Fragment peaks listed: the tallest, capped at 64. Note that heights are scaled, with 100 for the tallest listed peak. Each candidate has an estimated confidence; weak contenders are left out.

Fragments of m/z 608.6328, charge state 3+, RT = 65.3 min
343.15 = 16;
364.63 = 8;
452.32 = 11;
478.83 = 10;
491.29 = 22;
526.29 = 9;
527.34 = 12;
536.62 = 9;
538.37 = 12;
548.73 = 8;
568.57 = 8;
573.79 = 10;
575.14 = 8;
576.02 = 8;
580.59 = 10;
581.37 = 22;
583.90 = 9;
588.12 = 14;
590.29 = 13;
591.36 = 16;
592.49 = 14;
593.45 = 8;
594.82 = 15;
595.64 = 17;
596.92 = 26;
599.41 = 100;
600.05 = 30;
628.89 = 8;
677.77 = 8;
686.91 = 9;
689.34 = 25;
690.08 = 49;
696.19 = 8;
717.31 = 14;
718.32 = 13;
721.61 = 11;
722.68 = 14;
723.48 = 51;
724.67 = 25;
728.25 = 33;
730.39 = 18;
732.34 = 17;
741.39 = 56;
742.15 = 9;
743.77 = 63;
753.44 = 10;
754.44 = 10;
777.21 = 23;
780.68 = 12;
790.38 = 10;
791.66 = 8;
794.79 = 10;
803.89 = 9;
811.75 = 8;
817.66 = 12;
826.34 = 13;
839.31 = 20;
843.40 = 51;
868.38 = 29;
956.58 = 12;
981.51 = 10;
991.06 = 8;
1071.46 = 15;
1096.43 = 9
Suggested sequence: TAGLPQNADIDFESFAK, very high, 99%
Formula: C81H122N20O28
Theoretical neutral mass: 1822.8737 Da
Precursor neutral mass: 1822.877 Da
Peak annotations: 452.32 is y4+, 581.37 is y5+, 728.25 is y6+, 364.63 is y6++, 843.40 is y7+, 478.83 is y8++, 1071.46 is y9+, 628.89 is y11++, 741.39 is y13++, 343.15 is b4+, 753.44 is b8+, 868.38 is b9+, 981.51 is b10+, 491.29 is b10++, 1096.43 is b11+, 548.73 is b11++, 686.91 is b13++, 730.39 is b14++, 803.89 is b15++, 839.31 is b16++, 826.34 is y15++ or y7-NH3+

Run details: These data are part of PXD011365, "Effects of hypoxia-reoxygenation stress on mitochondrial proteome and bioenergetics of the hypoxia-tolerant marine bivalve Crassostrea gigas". The biological source of the sample is Magallana gigas. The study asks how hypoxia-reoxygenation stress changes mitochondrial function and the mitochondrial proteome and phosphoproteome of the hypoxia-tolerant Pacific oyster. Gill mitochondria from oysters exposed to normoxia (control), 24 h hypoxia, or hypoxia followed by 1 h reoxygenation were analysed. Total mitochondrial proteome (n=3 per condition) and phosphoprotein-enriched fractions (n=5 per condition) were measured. Sample details: material: gill mitochondria. Proteins were proteolysed with trypsin. Which fragmentation method? CID. MS2 resolution: low (0.5 m/z tolerance).